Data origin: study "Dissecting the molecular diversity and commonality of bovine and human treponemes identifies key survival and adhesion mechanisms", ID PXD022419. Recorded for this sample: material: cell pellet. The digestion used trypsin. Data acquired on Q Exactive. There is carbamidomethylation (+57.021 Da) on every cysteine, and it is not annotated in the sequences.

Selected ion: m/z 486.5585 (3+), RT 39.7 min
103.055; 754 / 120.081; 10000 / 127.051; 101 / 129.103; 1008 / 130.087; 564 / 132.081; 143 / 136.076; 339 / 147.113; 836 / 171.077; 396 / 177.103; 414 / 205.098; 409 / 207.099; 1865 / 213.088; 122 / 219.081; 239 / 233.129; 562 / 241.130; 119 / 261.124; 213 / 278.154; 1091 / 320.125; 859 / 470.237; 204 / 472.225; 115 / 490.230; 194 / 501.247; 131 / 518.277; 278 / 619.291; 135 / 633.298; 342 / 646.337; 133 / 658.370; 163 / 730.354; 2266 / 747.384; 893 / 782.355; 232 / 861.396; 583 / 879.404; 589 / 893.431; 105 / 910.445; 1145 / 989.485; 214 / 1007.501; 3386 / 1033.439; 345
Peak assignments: [(120.081, "F immonium"), (1007.501, "y8"), (730.354, "y6-NH3"), (910.445, "y7"), (278.154, "y2"), (129.103, "y1-H2O"), (747.384, "y6"), (320.125, "b3"), (147.113, "y1"), (130.087, "y1-NH3"), (177.103, "a2"), (205.098, "b2"), (136.076, "Y immonium"), (518.277, "internal-PYTR"), (989.485, "y8-H2O"), (261.124, "y2-NH3"), (470.237, "internal-TRPD"), (490.230, "y4"), (646.337, "y5"), (213.088, "internal-PD"), (472.225, "y4-H2O")]
Match: FGDMPYTRPDMK - near certain
Mods: none; Formula: C64H96N16O19S2; Theoretical neutral mass: 1456.6479 Da; Explained intensity: 78%; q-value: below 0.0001; Residues the ladder does not order: F1-G2, P9-D10